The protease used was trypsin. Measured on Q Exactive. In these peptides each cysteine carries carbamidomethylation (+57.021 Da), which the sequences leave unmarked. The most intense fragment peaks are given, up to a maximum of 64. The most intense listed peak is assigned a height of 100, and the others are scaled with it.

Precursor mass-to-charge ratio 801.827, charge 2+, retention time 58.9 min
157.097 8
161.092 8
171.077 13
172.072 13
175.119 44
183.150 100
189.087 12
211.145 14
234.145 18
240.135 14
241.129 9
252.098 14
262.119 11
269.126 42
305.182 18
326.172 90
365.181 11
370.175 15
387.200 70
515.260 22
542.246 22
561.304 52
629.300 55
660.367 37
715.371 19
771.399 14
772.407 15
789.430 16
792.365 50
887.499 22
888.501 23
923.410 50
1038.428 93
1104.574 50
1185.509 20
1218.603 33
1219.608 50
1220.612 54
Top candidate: TSDNFDMYNGAPDR, probability 0.99
Formula: C66H95N19O26S | Theoretical neutral mass: 1601.6416 Da | Backbone bonds with an ion: 9 of 13 | Order not fixed by the main ion series: T1-S2, D3-N4, G10-A11, P12-D13
Assignments: 175.12: y1; 387.20: y3; 515.26: y5; 629.30: y6; 792.37: y7; 923.41: y8; 1038.43: y9; 1185.51: y10; 189.09: b2; 370.18: y3-NH3; 171.08: b2-H2O; 161.09: a2
Probable second peptide in the scan: GNPLDTDVQVGAQASK (2+, m/z 800.40): 172.07: b2; 234.15: y2; 269.13: b3; 305.18: y3; 561.30: y6; 660.37: y7; 887.50: y9; 1218.60: y12